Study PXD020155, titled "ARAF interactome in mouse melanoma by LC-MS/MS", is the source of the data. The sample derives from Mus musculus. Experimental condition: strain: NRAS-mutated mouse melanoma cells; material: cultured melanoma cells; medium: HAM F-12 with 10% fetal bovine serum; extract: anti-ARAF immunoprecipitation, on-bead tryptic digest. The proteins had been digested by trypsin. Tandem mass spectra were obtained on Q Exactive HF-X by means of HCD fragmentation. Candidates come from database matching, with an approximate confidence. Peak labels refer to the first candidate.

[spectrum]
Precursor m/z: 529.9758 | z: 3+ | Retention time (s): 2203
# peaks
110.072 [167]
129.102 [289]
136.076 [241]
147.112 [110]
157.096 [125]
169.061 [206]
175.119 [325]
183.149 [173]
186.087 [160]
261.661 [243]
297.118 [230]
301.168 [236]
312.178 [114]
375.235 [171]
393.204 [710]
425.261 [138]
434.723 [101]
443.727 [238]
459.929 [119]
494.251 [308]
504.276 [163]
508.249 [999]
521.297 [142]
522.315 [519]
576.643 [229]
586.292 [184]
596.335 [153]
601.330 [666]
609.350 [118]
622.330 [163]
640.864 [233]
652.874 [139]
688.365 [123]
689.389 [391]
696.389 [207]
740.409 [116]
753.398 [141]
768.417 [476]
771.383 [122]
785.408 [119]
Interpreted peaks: {"y1": 175.119, "a2": 183.149, "y14+++": 459.929, "y10++": 521.297, "y13++": 640.864, "y14++": 689.389}
Potential peptides: {"LPPPAAPPPAPPPGRR": "strong"}
Molecular formula: C74H118N22O17 | Monoisotopic mass: 1586.9045 Da | Intensity explained: 14% | Bond coverage: 4 of 15 | Taxon: Mus musculus | Observed mass: 1586.906 Da | Order not fixed by the main ion series: L1-P2, P4-A6, P7-R15